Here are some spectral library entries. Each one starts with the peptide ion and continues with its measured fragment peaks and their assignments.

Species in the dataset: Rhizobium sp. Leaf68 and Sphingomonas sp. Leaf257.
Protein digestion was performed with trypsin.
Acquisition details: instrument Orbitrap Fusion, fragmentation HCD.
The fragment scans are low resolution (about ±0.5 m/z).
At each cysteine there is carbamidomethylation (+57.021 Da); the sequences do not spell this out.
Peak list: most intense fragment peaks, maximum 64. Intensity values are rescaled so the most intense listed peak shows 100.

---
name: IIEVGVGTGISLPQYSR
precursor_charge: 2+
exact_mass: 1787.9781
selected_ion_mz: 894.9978
masses: [129.1, 132.1, 147.1, 175.1, 199.1, 211.0, 226.2, 227.2, 228.1, 229.1, 243.1, 254.1, 255.1, 262.1, 270.0, 286.0, 341.2, 342.2, 354.2, 355.2, 356.2, 357.2, 367.2, 381.2, 383.2, 385.2, 399.2, 410.2, 425.2, 427.3, 455.3, 467.3, 468.4, 470.3, 485.2, 498.2, 499.2, 512.3, 513.4, 553.3, 566.4, 603.3, 611.4, 633.4, 638.4, 640.3, 650.4, 651.3, 652.5, 658.0, 668.4, 708.9, 763.4, 764.4, 780.3, 781.3, 809.5, 826.7, 850.5, 851.4, 963.6, 1020.6, 1021.5, 1179.6]
heights: [6, 45, 7, 9, 44, 6, 7, 37, 7, 7, 11, 37, 8, 9, 8, 10, 7, 13, 7, 6, 54, 16, 10, 7, 8, 14, 15, 7, 7, 10, 7, 11, 8, 9, 9, 19, 7, 15, 7, 8, 8, 6, 11, 7, 7, 8, 100, 32, 9, 8, 7, 10, 20, 10, 8, 8, 8, 6, 46, 15, 12, 29, 12, 7]
ion: [null, null, null, "y1+", "a2+", null, null, "b2+", null, null, null, null, null, "y2+", null, null, null, null, null, null, "b3+", "b3+ iso1", null, null, null, null, null, null, "y3+", "a4+", "b4+", null, null, null, null, null, null, "b5+", null, "y4+", null, null, "b6+", "y5-NH3+", null, "a7+", "y5+", "y5+ iso1", null, null, "b7+", null, "y6+", "y6+ iso1", null, null, "b9-NH3+", null, "y7+", "y7+ iso1", "y8+", "y9+", "y9+ iso1", null]
Posterior probability: 0.99